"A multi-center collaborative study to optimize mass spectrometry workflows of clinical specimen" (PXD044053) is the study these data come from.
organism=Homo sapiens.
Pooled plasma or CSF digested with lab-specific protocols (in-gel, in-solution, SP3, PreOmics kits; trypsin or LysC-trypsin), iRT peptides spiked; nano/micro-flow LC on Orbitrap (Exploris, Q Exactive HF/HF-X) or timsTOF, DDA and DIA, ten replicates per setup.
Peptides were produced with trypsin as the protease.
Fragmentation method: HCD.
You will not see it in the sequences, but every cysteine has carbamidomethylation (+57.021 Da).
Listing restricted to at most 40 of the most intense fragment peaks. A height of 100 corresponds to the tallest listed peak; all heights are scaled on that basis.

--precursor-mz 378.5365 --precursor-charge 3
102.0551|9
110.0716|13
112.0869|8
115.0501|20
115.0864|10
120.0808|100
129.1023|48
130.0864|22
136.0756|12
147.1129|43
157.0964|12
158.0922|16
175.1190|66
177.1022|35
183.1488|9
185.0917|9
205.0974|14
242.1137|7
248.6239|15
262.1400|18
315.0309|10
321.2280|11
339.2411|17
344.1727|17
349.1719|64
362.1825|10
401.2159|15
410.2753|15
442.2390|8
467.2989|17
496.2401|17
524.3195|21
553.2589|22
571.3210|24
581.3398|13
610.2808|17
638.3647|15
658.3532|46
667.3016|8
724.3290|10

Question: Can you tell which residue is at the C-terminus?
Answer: Lysine, symbol K.

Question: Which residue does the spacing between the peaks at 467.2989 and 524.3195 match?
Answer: The residue mass of glycine (G) is 57.0215, which matches the gap of 57.0206.

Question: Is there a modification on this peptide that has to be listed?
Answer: The answer is no.

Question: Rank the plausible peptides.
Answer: KPIAGGGGFSDK
Confidence: 0.99
Alternatives: none

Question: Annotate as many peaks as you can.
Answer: [(147.1129, "y1"), (262.1400, "y2"), (349.1719, "y3"), (496.2401, "y4"), (248.6239, "y4++"), (553.2589, "y5"), (610.2808, "y6"), (667.3016, "y7"), (724.3290, "y8"), (339.2411, "b3"), (410.2753, "b4"), (467.2989, "b5"), (524.3195, "b6"), (581.3398, "b7"), (638.3647, "b8"), (129.1023, "y1-H2O"), (130.0864, "y1-NH3"), (321.2280, "b3-H2O"), (115.0501, "int GG"), (177.1022, "int GF-CO"), (205.0974, "int GF"), (120.0808, "F immonium")]

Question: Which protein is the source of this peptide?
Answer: CD99 antigen-like protein 2 (CD99L2, Q8TCZ2), residues 137 to 148.